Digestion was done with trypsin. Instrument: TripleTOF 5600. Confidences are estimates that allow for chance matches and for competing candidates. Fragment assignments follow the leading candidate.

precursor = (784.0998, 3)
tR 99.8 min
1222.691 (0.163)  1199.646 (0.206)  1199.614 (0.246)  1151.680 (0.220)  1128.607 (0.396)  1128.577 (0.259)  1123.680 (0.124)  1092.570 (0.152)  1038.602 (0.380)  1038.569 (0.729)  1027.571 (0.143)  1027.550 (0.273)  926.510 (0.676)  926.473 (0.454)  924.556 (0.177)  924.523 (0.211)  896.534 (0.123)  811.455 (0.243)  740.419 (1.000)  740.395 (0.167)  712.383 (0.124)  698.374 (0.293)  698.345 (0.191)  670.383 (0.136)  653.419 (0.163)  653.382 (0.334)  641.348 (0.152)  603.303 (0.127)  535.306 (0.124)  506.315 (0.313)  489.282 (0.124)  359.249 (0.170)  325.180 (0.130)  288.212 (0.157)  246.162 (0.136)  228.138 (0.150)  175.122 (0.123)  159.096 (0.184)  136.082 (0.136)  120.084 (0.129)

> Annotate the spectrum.
175.122 y1 +R
246.162 y2 +A
359.249 y3 +L
506.315 y4 +F
653.382 y5 +F
740.419 y6 +S
926.473 y7 +W
1027.550 y8 +T
1128.577 y9 +T
1199.614 y10 +A
228.138 b3 +AVG
535.306 b6 +VAH
698.374 b7 +Y
811.455 b8 +L
924.523 b9 +L
1038.569 b11 +GG
1151.680 b12 +I
1222.691 b13 +A
489.282 y4-17
1123.680 a12
120.084 F immonium
159.096 W immonium

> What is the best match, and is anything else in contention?
AVGVAHYLLGGIATTWSFFLAR (secure)

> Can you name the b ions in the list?
b3, b6, b7, b8, b9, b11, b12 and b13.

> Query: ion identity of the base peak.
m/z 740.419 is labelled y6, which refers to the last 6 residues (SFFLAR), charge 1+.

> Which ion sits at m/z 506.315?
m/z 506.315 is y4: the last 4 residues (FLAR), charge 1+.